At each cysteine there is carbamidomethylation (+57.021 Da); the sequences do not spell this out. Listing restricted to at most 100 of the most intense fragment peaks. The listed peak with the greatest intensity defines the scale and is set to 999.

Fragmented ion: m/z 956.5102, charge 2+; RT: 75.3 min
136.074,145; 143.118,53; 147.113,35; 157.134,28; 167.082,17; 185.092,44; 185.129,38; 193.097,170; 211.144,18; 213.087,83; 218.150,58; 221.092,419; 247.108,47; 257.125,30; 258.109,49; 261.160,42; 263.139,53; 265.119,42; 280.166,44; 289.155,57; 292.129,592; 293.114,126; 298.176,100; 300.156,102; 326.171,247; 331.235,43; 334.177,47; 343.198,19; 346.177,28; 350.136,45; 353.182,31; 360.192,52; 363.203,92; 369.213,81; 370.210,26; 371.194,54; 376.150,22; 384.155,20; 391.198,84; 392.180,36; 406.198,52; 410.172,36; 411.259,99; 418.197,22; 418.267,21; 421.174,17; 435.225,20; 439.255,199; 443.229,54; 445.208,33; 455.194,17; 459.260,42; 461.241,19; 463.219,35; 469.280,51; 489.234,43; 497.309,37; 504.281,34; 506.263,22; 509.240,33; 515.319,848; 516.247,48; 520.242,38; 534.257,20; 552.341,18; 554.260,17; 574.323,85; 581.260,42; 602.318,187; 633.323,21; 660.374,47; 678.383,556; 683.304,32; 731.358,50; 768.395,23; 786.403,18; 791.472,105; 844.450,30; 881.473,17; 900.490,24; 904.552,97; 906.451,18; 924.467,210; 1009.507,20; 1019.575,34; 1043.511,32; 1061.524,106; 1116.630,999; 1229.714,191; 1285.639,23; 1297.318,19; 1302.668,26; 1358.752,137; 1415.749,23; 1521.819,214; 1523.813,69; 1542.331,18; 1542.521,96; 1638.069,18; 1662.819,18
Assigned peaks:
| m/z | ion |
|---|---|
| 147.11 | y(1) +K |
| 218.15 | y(2) +A |
| 331.24 | y(3) +I |
| 418.27 | y(4) +S |
| 515.32 | y(5) +P |
| 678.38 | y(6) +Y |
| 791.47 | y(7) +I |
| 904.55 | y(8) +L |
| 1019.58 | y(9) +D |
| 1116.63 | y(10) +P |
| 1229.71 | y(11) +L |
| 1358.75 | y(12) +E |
| 1521.82 | y(13) +Y |
| 221.09 | b(2) +GY |
| 292.13 | b(3) +A |
| 391.20 | b(4) +V |
| 554.26 | b(5) +Y |
| 683.30 | b(6) +E |
| 497.31 | y(5)-H2O |
| 660.37 | y(6)-H2O |
| 193.10 | a(2) |
| 363.20 | a(4) |
| 157.13 | internal-IA-CO |
| 167.08 | internal-PS-H2O |
| 185.09 | internal-PS |
| 185.13 | internal-IA |
| 211.14 | internal-LP |
| 213.09 | internal-PD |
| 263.14 | internal-VY |
| 265.12 | internal-YE-CO |
| 280.17 | internal-PSI-H2O |
| 293.11 | internal-YE |
| 298.18 | internal-PSI |
| 326.17 | internal-LPD |
| 334.18 | internal-YAV |
| 369.21 | internal-PSIA |
| 392.18 | internal-VYE |
| 406.20 | internal-YEL |
| 439.26 | internal-LPDL |
| 461.24 | internal-IYPS |
| 463.22 | internal-AVYE |
| 602.32 | internal-PDLIY |
| 136.07 | imm(Y) |
Proposed sequence: GYAVYELPDLIYPSIAK
Assignment confidence: 0.99
Elemental formula: C92H138N18O26
Theoretical neutral mass: 1911.0030 Da
Share of listed intensity explained: 74%
Backbone bonds with an ion: 15 of 16
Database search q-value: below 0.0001
From protein: Lytic transglycosylase domain-containing protein (FUT82_10920, A0A0B7GQE9)
Location: 473-489
Order not shown by the fragments: G1-Y2

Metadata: Conditions of this sample: organism: Treponema phagedenis; material: cell pellet. Digestion of the proteins employed trypsin. Measured on Q Exactive.